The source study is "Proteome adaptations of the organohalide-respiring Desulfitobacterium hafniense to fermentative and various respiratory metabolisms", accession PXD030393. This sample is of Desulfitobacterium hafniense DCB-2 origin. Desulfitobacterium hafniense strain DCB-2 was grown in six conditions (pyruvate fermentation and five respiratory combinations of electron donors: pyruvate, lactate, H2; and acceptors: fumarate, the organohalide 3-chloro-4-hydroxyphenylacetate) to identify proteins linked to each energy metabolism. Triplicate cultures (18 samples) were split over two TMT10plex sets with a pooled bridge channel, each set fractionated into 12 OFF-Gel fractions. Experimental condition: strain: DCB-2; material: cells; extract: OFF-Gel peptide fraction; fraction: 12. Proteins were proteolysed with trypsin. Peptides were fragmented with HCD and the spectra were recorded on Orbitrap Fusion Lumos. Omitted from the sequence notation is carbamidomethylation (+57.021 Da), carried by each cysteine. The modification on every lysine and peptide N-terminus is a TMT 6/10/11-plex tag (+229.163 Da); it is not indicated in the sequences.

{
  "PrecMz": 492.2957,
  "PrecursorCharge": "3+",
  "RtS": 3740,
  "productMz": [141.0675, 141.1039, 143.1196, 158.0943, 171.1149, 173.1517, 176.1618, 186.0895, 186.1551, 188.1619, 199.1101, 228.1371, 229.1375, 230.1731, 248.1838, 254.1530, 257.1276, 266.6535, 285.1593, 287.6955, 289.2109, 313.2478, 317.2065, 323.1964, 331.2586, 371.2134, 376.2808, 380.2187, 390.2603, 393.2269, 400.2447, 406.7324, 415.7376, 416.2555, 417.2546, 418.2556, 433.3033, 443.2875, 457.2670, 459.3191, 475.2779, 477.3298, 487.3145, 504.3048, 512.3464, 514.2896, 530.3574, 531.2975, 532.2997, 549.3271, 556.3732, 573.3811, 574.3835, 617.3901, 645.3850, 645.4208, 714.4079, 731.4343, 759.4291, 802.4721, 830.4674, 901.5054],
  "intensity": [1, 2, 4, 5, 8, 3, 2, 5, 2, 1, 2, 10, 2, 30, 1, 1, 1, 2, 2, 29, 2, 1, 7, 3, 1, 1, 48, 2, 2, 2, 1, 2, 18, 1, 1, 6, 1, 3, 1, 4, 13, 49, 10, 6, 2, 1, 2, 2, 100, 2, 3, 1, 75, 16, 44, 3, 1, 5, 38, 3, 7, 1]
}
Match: STGGLNAAPTK (very strong)
Mods: only the fixed ones
Formula: C58[13C]8H113N15[15N]2O20
Error: +6.5 ppm
Explained intensity: 88%
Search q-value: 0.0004
Protein: Urocanate reductase (Dhaf_4309, B8FUP4)
Taxon: Desulfitobacterium hafniense
Observed mass: 1473.865 Da
Interpreted peaks: 143.1196 [int(GL-CO)]; 158.0943 [int(NA-CO)]; 171.1149 [int(GL)]; 186.0895 [int(NA)]; 199.1101 [int(PT)]; 228.1371 [int(LN)]; 230.1731 [tag ion]; 257.1276 [int(NAA)]; 285.1593 [int(GLN)]; 287.6955 [y3++]; 289.2109 [a1]; 317.2065 [b1]; 376.2808 [y1]; 390.2603 [a2]; 400.2447 [b2-H2O]; 418.2556 [b2]; 457.2670 [b3-H2O]; 459.3191 [y2-H2O]; 475.2779 [b3]; 477.3298 [y2]; 504.3048 [a4]; 514.2896 [b4-H2O]; 532.2997 [b4]; 556.3732 [y3-H2O]; 574.3835 [y3]; 617.3901 [a5]; 645.3850 [b5]; 645.4208 [y4]; 731.4343 [a6]; 759.4291 [b6]; 802.4721 [a7]; 830.4674 [b7]; 901.5054 [b8]